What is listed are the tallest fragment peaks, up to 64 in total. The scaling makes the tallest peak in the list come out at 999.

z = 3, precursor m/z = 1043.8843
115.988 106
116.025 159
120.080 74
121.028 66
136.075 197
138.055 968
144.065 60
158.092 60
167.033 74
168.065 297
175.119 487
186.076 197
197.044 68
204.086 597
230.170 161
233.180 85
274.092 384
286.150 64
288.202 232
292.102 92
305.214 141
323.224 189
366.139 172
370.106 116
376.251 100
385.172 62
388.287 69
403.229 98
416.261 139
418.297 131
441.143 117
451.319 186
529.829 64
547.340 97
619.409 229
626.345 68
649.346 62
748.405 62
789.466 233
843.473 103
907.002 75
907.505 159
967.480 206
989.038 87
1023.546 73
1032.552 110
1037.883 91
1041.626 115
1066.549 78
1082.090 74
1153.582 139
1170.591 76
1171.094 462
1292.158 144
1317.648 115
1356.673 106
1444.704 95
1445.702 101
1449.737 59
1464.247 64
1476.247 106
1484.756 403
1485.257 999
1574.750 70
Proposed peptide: [TMTpro]-LELELRPTGEIEQYSVSATYELQR via the M+1 peak
Estimated probability: 80%
Other contenders: [TMTpro]-LELELRPTGEIEQ[Deamidated]YSVSATYELQR, 5%; anything else, 15%
Species: Homo sapiens
Assignments, assuming the first:
115.988 106 unknown
116.025 159 unknown
120.080 74 unknown
121.028 66 unknown
136.075 197 Y immonium
138.055 968 unknown
144.065 60 unknown
158.092 60 y(1)-NH3
167.033 74 unknown
168.065 297 unknown
175.119 487 y(1)
186.076 197 unknown
197.044 68 unknown
204.086 597 unknown
230.170 161 unknown
233.180 85 unknown
274.092 384 unknown
286.150 64 y(2)-NH3
288.202 232 unknown
292.102 92 unknown
305.214 141 whole tag
323.224 189 unknown
366.139 172 unknown
370.106 116 unknown
376.251 100 unknown
385.172 62 PTGE internal
388.287 69 unknown
403.229 98 unknown
416.261 139 y(3)
418.297 131 b(1)
441.143 117 unknown
451.319 186 unknown
529.829 64 b(6)++
547.340 97 b(2)
619.409 229 unknown
626.345 68 unknown
649.346 62 unknown
748.405 62 unknown
789.466 233 b(4)
843.473 103 unknown
907.002 75 b(13)++
907.505 159 b(13)++ isotope
967.480 206 y(8)
989.038 87 unknown
1023.546 73 b(15)-NH3++
1032.552 110 unknown
1037.883 91 prec-NH3+++
1041.626 115 b(6)-NH3
1066.549 78 y(9)
1082.090 74 unknown
1153.582 139 y(10)
1170.591 76 y(20)++
1171.094 462 y(20)++ isotope
1292.158 144 unknown
1317.648 115 unknown
1356.673 106 unknown
1444.704 95 y(12)
1445.702 101 y(12) isotope
1449.737 59 unknown
1464.247 64 unknown
1476.247 106 unknown
1484.756 403 unknown
1485.257 999 unknown
1574.750 70 unknown

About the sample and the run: Sample species: Homo sapiens. enzyme=trypsin. Recorded with HCD fragmentation (instrument: Orbitrap Exploris 480).